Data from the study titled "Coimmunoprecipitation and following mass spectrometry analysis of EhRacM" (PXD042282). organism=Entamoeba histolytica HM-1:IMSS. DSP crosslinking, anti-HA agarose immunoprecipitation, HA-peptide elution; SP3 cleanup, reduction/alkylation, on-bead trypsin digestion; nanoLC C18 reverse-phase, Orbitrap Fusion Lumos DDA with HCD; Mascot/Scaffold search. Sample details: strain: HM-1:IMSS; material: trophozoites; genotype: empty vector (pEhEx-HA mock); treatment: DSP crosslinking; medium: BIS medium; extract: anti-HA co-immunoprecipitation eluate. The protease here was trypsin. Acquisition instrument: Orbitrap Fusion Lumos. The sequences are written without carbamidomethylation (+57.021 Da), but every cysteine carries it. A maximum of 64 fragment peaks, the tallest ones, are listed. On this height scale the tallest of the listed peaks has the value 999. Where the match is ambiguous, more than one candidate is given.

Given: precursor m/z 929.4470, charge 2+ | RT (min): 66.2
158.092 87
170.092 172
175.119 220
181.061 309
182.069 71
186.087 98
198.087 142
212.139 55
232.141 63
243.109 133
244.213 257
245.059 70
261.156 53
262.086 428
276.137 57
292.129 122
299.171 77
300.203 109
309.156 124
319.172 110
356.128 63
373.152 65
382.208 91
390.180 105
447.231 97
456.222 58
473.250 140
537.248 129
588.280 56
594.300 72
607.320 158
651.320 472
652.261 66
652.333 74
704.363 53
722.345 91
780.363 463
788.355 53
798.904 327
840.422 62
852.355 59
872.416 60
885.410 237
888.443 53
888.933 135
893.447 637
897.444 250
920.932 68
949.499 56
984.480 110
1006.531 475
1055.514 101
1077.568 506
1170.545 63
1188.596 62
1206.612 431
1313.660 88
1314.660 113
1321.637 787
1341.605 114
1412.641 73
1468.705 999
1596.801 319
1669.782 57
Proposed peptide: NM[+15.9949]KFDEALLEGFQSGR
Confidence: near certain
Modified residues: oxidation on M2 | Theoretical neutral mass: 1856.8727 Da | Precursor error: +3.6 ppm | Bonds covered: 15 of 15 | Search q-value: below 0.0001 | Precursor neutral mass: 1856.879 Da
Fragment ions: y1-NH3 at 158.092, y1 at 175.119, b2-CH4SO at 198.087, y2 at 232.141, b2-NH3 at 245.059, b2 at 262.086, int(M[+15.9949]K) at 276.137, y3 at 319.172, b3-NH3 at 373.152, b3 at 390.180, y4 at 447.231, b4-CH4SO at 473.250, b4 at 537.248, b5-CH4SO at 588.280, y5 at 594.300, y6 at 651.320, y7 at 780.363, b7-CH4SO at 788.355, y14++ at 798.904, y15-CH4SO++ at 840.422, b7 at 852.355, y15++ at 872.416, y8 at 893.447, precursor-CH4SO++ at 897.444, precursor-NH3++ at 920.932, y9 at 1006.531, y10 at 1077.568, y11-H2O at 1188.596, y11 at 1206.612, y12 at 1321.637, y13 at 1468.705, y14 at 1596.801
Probably mixed in: SSEGAAAAM[+15.9949]SHTGSLAGNDAVYDAVFDR, 3+, precursor 929.41. Ions: y5 at 607.320, y6 at 722.345, y7 at 885.410, y8 at 984.480, y9 at 1055.514, y10 at 1170.545, y12 at 1341.605, y13 at 1412.641, y16 at 1669.782